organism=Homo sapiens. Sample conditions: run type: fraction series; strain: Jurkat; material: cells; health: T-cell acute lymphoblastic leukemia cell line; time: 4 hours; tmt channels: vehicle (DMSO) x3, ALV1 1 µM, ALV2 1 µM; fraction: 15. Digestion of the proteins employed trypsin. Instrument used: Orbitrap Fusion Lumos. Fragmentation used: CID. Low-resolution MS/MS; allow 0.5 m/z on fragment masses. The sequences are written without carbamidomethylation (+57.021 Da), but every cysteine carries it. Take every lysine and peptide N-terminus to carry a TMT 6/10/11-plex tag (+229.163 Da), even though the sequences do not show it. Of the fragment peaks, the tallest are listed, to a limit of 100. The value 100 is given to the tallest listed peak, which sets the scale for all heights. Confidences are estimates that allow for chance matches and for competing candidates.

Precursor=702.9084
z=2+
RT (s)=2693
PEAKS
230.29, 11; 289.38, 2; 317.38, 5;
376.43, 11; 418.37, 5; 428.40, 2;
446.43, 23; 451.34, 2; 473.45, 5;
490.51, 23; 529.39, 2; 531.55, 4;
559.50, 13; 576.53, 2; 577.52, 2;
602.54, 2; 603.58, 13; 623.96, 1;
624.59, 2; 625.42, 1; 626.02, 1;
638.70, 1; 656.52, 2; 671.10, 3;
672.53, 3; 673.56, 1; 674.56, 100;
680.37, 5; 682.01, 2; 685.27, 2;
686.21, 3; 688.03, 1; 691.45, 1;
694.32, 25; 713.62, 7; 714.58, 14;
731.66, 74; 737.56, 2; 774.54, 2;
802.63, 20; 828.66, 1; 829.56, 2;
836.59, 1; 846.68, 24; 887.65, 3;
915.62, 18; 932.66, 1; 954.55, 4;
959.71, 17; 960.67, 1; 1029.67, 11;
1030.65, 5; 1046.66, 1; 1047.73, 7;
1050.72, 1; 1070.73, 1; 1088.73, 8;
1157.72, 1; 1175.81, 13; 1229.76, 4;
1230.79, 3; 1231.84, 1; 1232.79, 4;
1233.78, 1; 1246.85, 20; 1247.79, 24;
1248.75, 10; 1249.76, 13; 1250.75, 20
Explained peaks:
376.43  y1 +K
490.51  y2 +N
603.58  y3 +I
731.66  y4 +Q
846.68  y5 +D
959.71  y6 +I
1088.73  y7 +E
317.38  b1 +S
446.43  b2 +E
559.50  b3 +I
674.56  b4 +D
802.63  b5 +Q
915.62  b6 +I
1029.67  b7 +N
473.45  y2-17
713.62  y4-18
714.58  y4-17
418.37  a2
531.55  a3
774.54  a5
887.65  a6
694.32  precursor-18^2
960.67  y6+i
1030.65  b7+i
Sequence: SEIDQINK
How sure: confident
Molecular formula: C55[13C]8H107N13[15N]2O20
Precursor mass error: -0.2 ppm
Intensity explained: 69%
Backbone bonds with an ion: 7 of 7
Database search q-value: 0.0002
Stretches of unproven order: none